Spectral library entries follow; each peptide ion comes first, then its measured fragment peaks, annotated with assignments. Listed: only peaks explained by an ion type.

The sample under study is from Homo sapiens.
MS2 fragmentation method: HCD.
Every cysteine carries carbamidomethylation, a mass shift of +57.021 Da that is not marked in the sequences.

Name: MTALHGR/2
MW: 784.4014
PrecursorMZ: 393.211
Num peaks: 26
110.0722 22 imm(H)
145.0979 9 internal TA-CO
158.0926 8 y1-NH3
173.0930 8 internal TA
175.1198 48 y1
195.0889 7 internal HG
205.1014 25 a2
215.0859 27 b2-H2O
232.1411 27 y2
233.0966 10 b2
241.6463 12 y4^2+
251.1515 11 internal LH
277.1648 11 y5^2+
286.1231 29 b3-H2O
304.1338 6 b3
318.6846 5 y6-H2O^2+
322.1891 12 internal ALH
327.6888 12 y6^2+
352.1731 13 y3-NH3
369.2009 69 y3
482.2855 51 y4
536.3019 6 y5-NH3
553.3235 100 y5
636.3627 5 y6-H2O
637.3503 4 y6-NH3
654.3714 68 y6
Assignment confidence: high, 99%

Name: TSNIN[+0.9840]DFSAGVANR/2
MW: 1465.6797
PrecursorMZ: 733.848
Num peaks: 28
120.0807 4 imm(F)
161.0919 7 a2
171.0757 3 b2-H2O
175.1193 18 y1
189.0866 10 b2
200.1394 25 internal NI-CO
202.0824 3 internal SN
228.1344 10 internal NI
275.1347 7 a3
285.1195 4 b3-H2O
289.1622 7 y2
303.1296 35 b3
360.1970 14 y3
388.2193 9 a4
416.2117 8 b4
459.2652 2 y4
516.2873 13 y5
582.7851 3 y11^2+
587.3236 10 y6
674.3596 18 y7
821.4216 31 y8
936.4498 17 y9
1033.4728 6 y10-H2O
1034.4552 11 y10-NH3
1051.4810 100 y10
1107.4865 3 b11
1164.5560 9 y11
1165.5573 11 y11 isotope
Assignment confidence: high, 99%

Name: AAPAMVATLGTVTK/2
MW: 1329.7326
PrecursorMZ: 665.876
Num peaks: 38
115.0874 8 a2
129.1030 8 y1-H2O
130.0871 6 y1-NH3
141.1029 47 internal AP-CO
143.0822 4 b2
147.1135 7 y1
169.0979 100 internal AP
201.1236 3 internal TV
203.1222 9 internal MV-CO
212.1401 3 a3
230.1510 6 y2-H2O
231.1167 4 internal MV
240.1353 24 b3
248.1615 22 y2
283.1771 5 a4
300.1390 64 internal PAM
302.1544 3 internal AMV
311.1725 13 b4
347.2308 10 y3
371.1744 6 internal APAM
399.2077 18 internal PAMV
448.2788 12 y4
470.2443 12 internal PAMVA
487.2912 8 y5-H2O
505.3005 38 y5
541.2827 6 b6
594.8403 4 y12^2+
618.3854 22 y6
701.4201 4 y7-H2O
719.4326 43 y7
772.4584 13 y8-H2O
790.4702 86 y8
871.5310 7 y9-H2O
889.5394 52 y9
1002.5730 7 y10-H2O
1020.5805 48 y10
1073.6074 3 y11-H2O
1091.6161 22 y11
Assignment confidence: high, 99%

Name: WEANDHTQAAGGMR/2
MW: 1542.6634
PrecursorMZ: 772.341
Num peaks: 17
110.0717 7 imm(H)
158.0931 17 y1-NH3
159.0923 16 imm(W)
175.1197 86 y1
316.1312 17 b2
403.1775 9 y4-NH3
420.2052 31 y4
491.2408 39 y5
562.2827 31 y6
614.7814 35 y12^2+
673.3167 15 y7-NH3
690.3383 52 y7
763.8323 31 parent-NH3^2+
791.3888 100 y8
928.4408 53 y9
1043.4867 17 y10
1228.5605 16 y12
Assignment confidence: high, 99%